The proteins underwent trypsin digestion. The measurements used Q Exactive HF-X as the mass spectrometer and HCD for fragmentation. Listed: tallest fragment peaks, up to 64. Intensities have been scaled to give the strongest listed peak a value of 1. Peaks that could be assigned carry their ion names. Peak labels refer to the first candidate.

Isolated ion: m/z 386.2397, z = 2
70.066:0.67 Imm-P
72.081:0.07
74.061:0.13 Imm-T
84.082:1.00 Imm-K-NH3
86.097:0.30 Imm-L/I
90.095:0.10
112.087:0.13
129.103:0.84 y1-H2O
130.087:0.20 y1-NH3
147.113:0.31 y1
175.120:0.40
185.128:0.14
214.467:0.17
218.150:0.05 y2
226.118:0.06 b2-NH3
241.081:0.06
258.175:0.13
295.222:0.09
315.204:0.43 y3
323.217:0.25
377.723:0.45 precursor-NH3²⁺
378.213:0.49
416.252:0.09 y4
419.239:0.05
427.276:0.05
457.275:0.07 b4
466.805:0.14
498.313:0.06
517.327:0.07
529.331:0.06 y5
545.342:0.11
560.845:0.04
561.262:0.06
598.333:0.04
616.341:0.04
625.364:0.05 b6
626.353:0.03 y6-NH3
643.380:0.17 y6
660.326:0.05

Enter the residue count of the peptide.
It has 7 residues.

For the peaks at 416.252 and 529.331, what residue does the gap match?
For a gap of 113.079, the match is leucine or isoleucine (L/I), with residue mass 113.084.

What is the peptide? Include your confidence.
KNITPAK 99%

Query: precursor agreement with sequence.
The mass error is -0.2 ppm, as the calculated m/z is 386.2398.

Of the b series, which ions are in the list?
b4 and b6.

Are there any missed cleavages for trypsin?
It contains 1, located after K1.